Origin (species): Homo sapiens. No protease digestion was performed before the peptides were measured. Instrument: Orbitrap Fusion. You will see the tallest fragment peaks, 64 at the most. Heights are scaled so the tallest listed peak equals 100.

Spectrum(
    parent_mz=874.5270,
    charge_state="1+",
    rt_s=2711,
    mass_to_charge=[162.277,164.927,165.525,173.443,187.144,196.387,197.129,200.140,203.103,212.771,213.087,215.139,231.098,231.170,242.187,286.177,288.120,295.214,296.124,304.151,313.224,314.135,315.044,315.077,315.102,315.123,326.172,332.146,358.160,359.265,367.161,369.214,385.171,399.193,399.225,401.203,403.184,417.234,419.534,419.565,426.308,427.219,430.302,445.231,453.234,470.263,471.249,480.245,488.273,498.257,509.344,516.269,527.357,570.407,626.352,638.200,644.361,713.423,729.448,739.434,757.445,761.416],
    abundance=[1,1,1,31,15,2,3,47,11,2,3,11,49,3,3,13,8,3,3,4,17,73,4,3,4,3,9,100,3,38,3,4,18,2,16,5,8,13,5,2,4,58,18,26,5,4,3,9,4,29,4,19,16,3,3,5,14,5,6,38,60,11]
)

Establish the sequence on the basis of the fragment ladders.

For the precursor at m/z 874.5270 in charge state 1+, the neutral mass is 873.520 Da.

y ions, from the C-terminus, starting at water plus a proton (19.018):
y2 231.170: +212.152 = tentatively L/I + V, order unknown
y3 359.265: +128.095 = K
y4 430.302: +71.037 = A
Gap from the last y ion to MH+: 444.23 = an unresolved gap

Take a proton (1.007) as the start and read the b series from the N-terminus:
b2 231.098: +230.091 = tentatively E + T, or M + V, order unknown
b3 332.146: +101.048 = T
b4 445.231: +113.085 = L/I
b5 516.269: +71.038 = A
b6 644.361: +128.092 = K
b7 757.445: +113.084 = L/I
Going from the last b ion to the whole peptide (MH+ minus water): 99.07 = V

These singly charged ions give only part of the sequence: [230.091]TLAKLV. I and L are not distinguished.

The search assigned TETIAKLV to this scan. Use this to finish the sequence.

TE weighs 230.090, for the gap of 230.091.
Peptide mass: 873.517 Da (calculated).

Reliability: 99%
Interpreted peaks: 231.17 -> y2+ | 359.27 -> y3+ | 430.30 -> y4+ | 231.10 -> b2+ | 332.15 -> b3+ | 445.23 -> b4+ | 516.27 -> b5+ | 644.36 -> b6+ | 757.45 -> b7+ | 427.22 -> b4-H2O+ | 498.26 -> b5-H2O+ | 626.35 -> b6-H2O+ | 739.43 -> b7-H2O+ | 203.10 -> a2+ | 304.15 -> a3+ | 417.23 -> a4+ | 488.27 -> a5+ | 729.45 -> a7+ | 187.14 -> internal TI-CO | 197.13 -> internal TI-H2O | 200.14 -> internal AK | 215.14 -> internal TI | 242.19 -> internal KL | 286.18 -> internal TIA | 313.22 -> internal IAK | 426.31 -> internal IAKL